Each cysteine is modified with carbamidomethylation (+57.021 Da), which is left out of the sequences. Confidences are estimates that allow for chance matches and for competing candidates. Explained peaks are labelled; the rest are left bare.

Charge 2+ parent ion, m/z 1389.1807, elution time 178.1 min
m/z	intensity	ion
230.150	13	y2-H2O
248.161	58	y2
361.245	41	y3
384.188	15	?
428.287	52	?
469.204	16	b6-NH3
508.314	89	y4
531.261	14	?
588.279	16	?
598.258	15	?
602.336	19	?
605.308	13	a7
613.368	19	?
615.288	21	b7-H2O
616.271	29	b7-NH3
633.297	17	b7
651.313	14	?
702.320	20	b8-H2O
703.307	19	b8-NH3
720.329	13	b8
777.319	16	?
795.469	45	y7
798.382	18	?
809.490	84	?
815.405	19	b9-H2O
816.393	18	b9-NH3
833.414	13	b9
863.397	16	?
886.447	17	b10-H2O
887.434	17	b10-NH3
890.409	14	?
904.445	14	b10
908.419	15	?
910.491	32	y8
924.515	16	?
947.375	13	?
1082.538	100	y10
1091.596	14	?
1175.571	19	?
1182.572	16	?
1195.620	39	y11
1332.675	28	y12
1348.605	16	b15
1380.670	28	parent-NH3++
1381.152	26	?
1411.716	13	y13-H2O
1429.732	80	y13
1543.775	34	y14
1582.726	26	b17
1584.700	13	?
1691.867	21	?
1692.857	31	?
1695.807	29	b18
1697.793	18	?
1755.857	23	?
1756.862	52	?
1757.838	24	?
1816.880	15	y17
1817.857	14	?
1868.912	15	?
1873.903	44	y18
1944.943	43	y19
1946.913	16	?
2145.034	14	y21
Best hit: GNSGLGFSIAGGTDNPHIGDDSSIFITK, 99%
PTMs: none; Chemical formula: C120H185N33O43; Calculated monoisotopic mass: 2776.3304 Da; Explained intensity: 61%; Bond coverage: 15 of 27; Protein: Disks large homolog 1 (DLG1, Q12959); Position in protein: 230-257; Precursor neutral mass: 2776.347 Da

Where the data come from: The material is from Homo sapiens. The sample: material: cell line; strain: OVCAR5. Peptides were produced with trypsin as the protease. These are HCD spectra.